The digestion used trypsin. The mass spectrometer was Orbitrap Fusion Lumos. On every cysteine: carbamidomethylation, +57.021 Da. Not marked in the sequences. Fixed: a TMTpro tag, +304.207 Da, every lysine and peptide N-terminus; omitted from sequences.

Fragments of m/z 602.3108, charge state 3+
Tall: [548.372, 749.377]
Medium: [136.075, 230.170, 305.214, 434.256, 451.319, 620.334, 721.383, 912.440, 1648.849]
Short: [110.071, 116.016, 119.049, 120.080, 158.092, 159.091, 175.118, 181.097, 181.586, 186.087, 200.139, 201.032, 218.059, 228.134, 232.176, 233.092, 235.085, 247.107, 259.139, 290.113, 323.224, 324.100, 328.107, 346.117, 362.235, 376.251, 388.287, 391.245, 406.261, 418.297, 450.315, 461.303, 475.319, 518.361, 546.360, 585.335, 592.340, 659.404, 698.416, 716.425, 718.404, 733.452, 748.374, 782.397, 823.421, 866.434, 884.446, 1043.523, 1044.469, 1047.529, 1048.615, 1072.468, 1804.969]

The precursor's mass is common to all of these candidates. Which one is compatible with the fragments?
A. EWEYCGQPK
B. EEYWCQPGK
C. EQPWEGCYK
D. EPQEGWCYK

A, peptide EWEYCGQPK. b and y ion matches: 8 for A, 5 for B, 2 for C and 2 for D.

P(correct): 0.99
What each peak is:
451.319 → y1
548.372 → y2
733.452 → y4
434.256 → b1
620.334 → b2
749.377 → b3
912.440 → b4
1072.468 → b5
659.404 → y3-NH3
716.425 → y4-NH3
406.261 → a1
592.340 → a2
721.383 → a3
884.446 → a4
1044.469 → a5
158.092 → int. GQ-CO
186.087 → int. GQ
218.059 → int. CG
324.100 → int. YC
346.117 → int. CGQ
136.075 → Imm-Y
159.091 → Imm-W
305.214 → whole tag